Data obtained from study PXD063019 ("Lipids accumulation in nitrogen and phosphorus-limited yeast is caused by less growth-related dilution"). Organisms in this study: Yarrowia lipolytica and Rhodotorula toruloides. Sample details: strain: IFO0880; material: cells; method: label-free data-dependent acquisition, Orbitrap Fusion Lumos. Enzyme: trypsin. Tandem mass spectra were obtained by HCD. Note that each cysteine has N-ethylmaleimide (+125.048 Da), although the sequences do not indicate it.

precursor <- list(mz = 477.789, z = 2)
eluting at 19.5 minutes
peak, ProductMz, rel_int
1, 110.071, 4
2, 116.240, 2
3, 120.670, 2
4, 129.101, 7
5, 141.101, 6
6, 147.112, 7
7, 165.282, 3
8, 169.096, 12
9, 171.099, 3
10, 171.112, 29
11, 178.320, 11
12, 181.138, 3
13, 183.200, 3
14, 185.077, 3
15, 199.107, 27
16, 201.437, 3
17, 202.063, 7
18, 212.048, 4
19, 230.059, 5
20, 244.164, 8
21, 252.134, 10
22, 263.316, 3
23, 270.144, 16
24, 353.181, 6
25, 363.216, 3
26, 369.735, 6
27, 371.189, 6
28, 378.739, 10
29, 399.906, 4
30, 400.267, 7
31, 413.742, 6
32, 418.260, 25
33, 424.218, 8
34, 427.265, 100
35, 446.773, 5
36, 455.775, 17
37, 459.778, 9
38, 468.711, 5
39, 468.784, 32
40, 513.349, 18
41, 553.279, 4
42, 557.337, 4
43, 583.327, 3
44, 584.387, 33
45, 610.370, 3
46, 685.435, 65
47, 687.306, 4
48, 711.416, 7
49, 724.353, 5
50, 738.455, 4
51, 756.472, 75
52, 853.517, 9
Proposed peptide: TPATALRPK [0.99]
Modified residues: none | Chemical formula: C42H75N13O12 | Explained intensity: 81% | Bond coverage: 8 of 8 | Precursor neutral mass: 953.563 Da | Residues whose order the peaks leave open: none
Peaks accounted for: 129.101 y1-H2O; 141.101 int(PA-CO); 147.112 y1; 169.096 int(PA); 171.112 a2; 199.107 b2; 244.164 y2; 252.134 b3-H2O; 270.144 b3; 353.181 b4-H2O; 369.735 y7-H2O++; 371.189 b4; 378.739 y7++; 400.267 y3; 418.260 y8-H2O++; 424.218 b5-H2O; 427.265 y8++; 468.784 precursor-H2O++; 513.349 y4; 584.387 y5; 610.370 int(PATALR); 685.435 y6; 711.416 b7; 738.455 y7-H2O; 756.472 y7; 853.517 y8